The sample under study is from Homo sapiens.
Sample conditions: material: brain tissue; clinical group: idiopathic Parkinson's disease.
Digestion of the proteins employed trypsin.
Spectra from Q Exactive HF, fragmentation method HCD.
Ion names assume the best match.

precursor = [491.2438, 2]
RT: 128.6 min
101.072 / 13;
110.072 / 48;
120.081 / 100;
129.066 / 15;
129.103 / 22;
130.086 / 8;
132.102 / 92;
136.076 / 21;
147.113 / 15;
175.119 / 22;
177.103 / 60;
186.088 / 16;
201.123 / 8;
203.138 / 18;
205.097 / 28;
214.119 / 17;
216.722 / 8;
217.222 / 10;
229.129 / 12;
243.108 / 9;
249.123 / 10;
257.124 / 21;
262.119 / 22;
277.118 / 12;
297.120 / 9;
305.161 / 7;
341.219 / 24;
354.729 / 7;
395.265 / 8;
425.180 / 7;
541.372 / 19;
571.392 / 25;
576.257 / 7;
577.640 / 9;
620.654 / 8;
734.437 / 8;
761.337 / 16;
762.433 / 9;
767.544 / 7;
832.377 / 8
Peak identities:
y1 +L	132.102
y2 +A	203.138
b2 +GF	205.097
b3 +G	262.119
b6-H2O	576.257
b9-H2O	761.337
b10-H2O	832.377
a2	177.103
internal GA	129.066
internal GQ	186.088
internal GQG	243.108
internal QGA	257.124
imm. Q	101.072
imm. F	120.081
Interpretation: GFGFGQGAGAL
Match confidence: 0.65
Close rivals: something unlisted, 0.35